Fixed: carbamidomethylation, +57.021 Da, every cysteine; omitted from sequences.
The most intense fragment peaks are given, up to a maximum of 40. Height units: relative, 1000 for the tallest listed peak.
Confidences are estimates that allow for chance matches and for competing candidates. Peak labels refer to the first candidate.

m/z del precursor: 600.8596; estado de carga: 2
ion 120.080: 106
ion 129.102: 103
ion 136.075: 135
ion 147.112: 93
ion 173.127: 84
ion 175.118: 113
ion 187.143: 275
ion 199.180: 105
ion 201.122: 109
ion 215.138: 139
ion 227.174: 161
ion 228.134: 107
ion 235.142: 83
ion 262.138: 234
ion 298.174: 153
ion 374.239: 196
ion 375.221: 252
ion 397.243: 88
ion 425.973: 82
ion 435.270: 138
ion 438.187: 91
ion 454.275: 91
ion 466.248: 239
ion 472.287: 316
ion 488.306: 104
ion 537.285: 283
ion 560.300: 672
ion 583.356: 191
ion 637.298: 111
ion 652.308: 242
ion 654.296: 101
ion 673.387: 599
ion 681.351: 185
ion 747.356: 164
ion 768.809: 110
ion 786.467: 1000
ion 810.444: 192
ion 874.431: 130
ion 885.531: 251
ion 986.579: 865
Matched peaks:
m/z 147.11: y1
m/z 374.24: y4
m/z 560.30: y6
m/z 673.39: y7
m/z 786.47: y8
m/z 885.53: y9
m/z 986.58: y10
m/z 215.14: b2
m/z 129.10: y1-H2O
m/z 298.17: b3-H2O
m/z 397.24: b4-H2O
m/z 187.14: a2
m/z 173.13: int(TV-CO)
m/z 199.18: int(LL-CO)
m/z 201.12: int(TV)
m/z 227.17: int(LL)
m/z 228.13: int(AGV)
Call: TLTVLLGEAGVK
Confidence: 99%
Explained intensity: 58%; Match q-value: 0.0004; Source protein: Uncharacterized protein (PPAR00522_LOCUS5098, A0A7S0UT97)

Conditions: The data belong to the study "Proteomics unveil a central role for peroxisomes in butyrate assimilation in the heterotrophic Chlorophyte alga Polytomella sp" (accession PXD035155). Sampled organism(s): Polytomella sp. SAG 198.80. Experimental condition: strain: SAG 198.80; material: cells; medium: HAP medium with acetate (1 gC/L); time: exponential growth phase. Protease used: trypsin. Measured on Q Exactive HF.